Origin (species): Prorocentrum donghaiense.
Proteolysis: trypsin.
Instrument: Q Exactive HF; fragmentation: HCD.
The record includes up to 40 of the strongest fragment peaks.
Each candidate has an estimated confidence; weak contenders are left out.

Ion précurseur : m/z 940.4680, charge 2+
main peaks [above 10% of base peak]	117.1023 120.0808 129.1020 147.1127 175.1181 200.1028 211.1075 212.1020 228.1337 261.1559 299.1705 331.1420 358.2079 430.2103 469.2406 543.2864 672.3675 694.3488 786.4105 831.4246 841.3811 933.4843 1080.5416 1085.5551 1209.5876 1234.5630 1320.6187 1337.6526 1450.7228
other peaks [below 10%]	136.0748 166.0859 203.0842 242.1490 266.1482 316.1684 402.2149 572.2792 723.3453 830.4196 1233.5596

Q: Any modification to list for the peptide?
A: The answer is no.

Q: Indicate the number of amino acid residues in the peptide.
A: Its length is 16 residues.

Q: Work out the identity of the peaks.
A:
147.1127 → y1
261.1559 → y2
358.2079 → y3
672.3675 → y6
786.4105 → y7
933.4843 → y8
1080.5416 → y9
1209.5876 → y10
1337.6526 → y11
1450.7228 → y12
228.1337 → b2
299.1705 → b3
430.2103 → b4
129.1020 → y1-H2O
469.2406 → y4-H2O
1320.6187 → y11-NH3
211.1075 → b2-NH3
402.2149 → a4
200.1028 → internal QA
203.0842 → internal AM
212.1020 → internal PN
242.1490 → internal IQ
316.1684 → internal AMI
331.1420 → internal QAM
120.0808 → imm(F)

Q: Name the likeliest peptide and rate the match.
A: VQAMIQEFFNGKEPNK
Reliability: secure